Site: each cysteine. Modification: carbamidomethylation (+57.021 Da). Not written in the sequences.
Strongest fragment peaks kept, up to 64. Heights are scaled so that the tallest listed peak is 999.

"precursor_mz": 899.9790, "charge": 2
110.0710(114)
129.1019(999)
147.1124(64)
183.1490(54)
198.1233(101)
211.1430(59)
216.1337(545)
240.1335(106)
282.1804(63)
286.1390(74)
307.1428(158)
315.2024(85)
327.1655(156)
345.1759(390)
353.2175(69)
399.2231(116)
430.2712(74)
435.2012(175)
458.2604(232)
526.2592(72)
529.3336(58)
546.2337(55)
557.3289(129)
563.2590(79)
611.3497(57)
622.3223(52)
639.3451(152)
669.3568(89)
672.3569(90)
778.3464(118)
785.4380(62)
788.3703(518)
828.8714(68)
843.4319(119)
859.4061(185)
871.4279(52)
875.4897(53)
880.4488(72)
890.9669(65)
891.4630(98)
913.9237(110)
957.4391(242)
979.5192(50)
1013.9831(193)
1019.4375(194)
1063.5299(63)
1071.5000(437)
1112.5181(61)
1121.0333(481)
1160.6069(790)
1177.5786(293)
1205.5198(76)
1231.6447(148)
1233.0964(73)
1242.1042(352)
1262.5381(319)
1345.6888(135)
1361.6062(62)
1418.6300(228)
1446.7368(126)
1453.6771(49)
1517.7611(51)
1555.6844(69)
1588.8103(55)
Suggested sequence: LPAATNAPGMLNATLTSR
Posterior probability: 90%
Mods: none
Precursor error: +1.5 ppm
Matched intensity: 20%
Backbone bonds with an ion: 8 of 17
Precursor neutral mass: 1797.943 Da
Order not shown by the fragments: P8-M10, L11-R18
Fragment ions: a2 (183.1490) | b2 (211.1430) | b3 (282.1804) | b4 (353.2175) | a7 (611.3497) | b7-NH3 (622.3223) | b7 (639.3451) | y17++ (843.4319) | y8 (875.4897) | precursor-H2O++ (890.9669) | precursor-NH3++ (891.4630) | y11 (1160.6069) | y12 (1231.6447) | y13 (1345.6888) | y14 (1446.7368) | y15 (1517.7611) | y16 (1588.8103)
Further peaks fit a co-eluting peptide: SKEIVDISGLTHGVGWCAPQQGACK/3 at m/z 900.11, with y1 (147.1124) | b2 (216.1337) | y2 (307.1428) | b3 (345.1759) | y4 (435.2012) | b4 (458.2604) | b5 (557.3289) | y5 (563.2590) | b6 (672.3569) | b7 (785.4380) | y7 (788.3703) | y8 (859.4061) | y9 (1019.4375) | y10 (1205.5198) | y11 (1262.5381) | y12 (1361.6062) | y13 (1418.6300) | y14 (1555.6844)

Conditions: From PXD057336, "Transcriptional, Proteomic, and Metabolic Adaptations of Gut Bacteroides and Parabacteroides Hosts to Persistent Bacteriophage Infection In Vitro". The proteins had been digested by trypsin. Mass spectrometer: Orbitrap Exploris 480. Fragmentation method: HCD.